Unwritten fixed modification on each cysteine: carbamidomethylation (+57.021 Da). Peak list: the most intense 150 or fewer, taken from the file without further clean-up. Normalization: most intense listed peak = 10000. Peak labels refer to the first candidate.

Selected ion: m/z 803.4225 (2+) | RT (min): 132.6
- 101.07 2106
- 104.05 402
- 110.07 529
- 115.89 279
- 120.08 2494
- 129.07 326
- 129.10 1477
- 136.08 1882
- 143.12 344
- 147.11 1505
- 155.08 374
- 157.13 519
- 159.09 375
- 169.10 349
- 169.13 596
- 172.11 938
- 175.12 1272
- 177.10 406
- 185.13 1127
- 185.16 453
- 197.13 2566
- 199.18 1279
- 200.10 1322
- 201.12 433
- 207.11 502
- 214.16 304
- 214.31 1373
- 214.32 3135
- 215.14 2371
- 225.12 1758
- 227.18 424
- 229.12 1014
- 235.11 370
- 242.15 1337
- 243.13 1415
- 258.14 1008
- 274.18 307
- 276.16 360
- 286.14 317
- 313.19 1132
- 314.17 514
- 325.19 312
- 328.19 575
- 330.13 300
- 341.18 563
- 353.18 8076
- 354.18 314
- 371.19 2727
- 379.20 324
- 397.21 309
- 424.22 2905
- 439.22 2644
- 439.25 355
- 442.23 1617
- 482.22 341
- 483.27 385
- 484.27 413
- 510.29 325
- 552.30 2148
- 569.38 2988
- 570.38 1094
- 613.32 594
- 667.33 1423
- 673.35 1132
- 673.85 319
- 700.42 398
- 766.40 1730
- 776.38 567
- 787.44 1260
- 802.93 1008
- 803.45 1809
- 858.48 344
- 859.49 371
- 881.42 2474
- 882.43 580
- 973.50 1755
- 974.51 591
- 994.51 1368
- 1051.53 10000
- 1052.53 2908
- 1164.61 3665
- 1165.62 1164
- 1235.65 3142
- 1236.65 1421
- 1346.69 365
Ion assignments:
y1	147.11
y2	276.16
y3	439.22
y4	552.30
y5	667.33
y6	766.40
y7	881.42
y8	994.51
y9	1051.53
y10	1164.61
y11	1235.65
b2	243.13
b3	371.19
b4	442.23
y1-18	129.10
y2-18	258.14
y12-17	1346.69
y12-18^2	673.35
b2-18	225.12
b3-18	353.18
b4-18	424.22
a2	215.14
internal AL-28	157.13
internal QA-28	172.11
internal AL	185.13
internal QA	200.10
internal LD-28	201.12
internal LQ-28	214.16
internal LD	229.12
internal LQ	242.15
internal GLD	286.14
internal LQA	313.19
internal LDV	328.19
internal DVD	330.13
immonium Q	101.07
immonium Y	136.08
b3-18+i	354.18
y12-18^2+i	673.85
y7+i	882.43
y9+i	1052.53
y10+i	1165.62
y11+i	1236.65
What it could be:
1. ELQALGLDVDLYEK | almost certain, 99%
Modifications: none; Monoisotopic mass: 1604.8298 Da; Error: +0.4 ppm; Precursor neutral mass: 1604.830 Da; Order not fixed by the main ion series: E1-L2

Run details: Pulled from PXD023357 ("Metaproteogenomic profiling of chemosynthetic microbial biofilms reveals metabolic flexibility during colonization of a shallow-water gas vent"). Recorded for this sample: organism: microbial mat metagenome (Epsilon- and Gammaproteobacteria); material: filamentous microbial biofilm; setting: shallow-water marine gas vent, about 3 m depth; extract: total protein, Laemmli buffer and urea, in-gel trypsin digest; method: label-free nanoLC-MS/MS, C18, Q Exactive HF, data-dependent acquisition. Protein cleavage by trypsin.